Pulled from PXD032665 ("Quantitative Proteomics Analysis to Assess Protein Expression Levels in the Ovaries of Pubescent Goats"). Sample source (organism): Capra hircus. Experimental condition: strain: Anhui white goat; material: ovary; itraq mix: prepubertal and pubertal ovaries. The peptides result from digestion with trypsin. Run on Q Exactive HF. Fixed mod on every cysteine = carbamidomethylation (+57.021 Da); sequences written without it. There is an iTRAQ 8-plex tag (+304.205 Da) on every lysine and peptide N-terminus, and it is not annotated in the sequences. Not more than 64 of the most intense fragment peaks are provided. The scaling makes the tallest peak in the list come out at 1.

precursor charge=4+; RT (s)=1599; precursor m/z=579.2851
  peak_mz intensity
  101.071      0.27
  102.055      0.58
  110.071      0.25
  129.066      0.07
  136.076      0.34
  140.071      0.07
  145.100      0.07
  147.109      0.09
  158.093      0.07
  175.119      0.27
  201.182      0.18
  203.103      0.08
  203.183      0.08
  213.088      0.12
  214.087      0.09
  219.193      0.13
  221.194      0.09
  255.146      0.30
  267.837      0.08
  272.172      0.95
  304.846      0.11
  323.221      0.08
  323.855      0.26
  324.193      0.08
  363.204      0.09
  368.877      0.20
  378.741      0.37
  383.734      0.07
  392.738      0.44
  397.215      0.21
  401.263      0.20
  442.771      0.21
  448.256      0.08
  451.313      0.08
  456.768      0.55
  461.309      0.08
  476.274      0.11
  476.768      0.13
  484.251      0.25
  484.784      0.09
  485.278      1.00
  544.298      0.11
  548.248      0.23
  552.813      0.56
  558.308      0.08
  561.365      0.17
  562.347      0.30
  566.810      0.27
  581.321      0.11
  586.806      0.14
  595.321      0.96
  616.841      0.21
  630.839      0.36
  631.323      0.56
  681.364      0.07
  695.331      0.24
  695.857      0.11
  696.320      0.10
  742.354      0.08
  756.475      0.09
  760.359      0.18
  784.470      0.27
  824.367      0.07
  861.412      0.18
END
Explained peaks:
- y1 +R, 175.119
- y2 +P, 272.172
- y4 +M[+15.9949]E, 548.248
- b1 +R, 461.309
- b4 +VSH, 784.470
- b4(2+), 392.738
- b5(2+) +Q, 456.768
- b5(3+), 304.846
- b6(2+) +G, 485.278
- b6(3+), 323.855
- b7(2+) +Y, 566.810
- b8(2+) +G, 595.321
- b8(3+), 397.215
- b9(2+) +A, 630.839
- y1-17, 158.093
- y2-17, 255.146
- y4-64, 484.251
- y6-64, 760.359
- y7-64, 861.412
- b4-18(2+), 383.734
- b5-17(2+), 448.256
- b6-18(2+), 476.274
- b6-17(2+), 476.768
- b8-17(2+), 586.806
- a4, 756.475
- int. GA, 129.066
- Imm-Q, 101.071
- Imm-E, 102.055
- Imm-H, 110.071
- Imm-Y, 136.076
Suggested sequence: RVSHQGYGAETEFM[+15.9949]EPR - 0.99
Calculated mass: 2313.1115 Da; Precursor error: -0.1 ppm; Matched intensity: 63%; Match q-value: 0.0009; Neutral mass: 2313.111 Da; Residues whose order the peaks leave open: V2-H4, E10-F13, M14-E15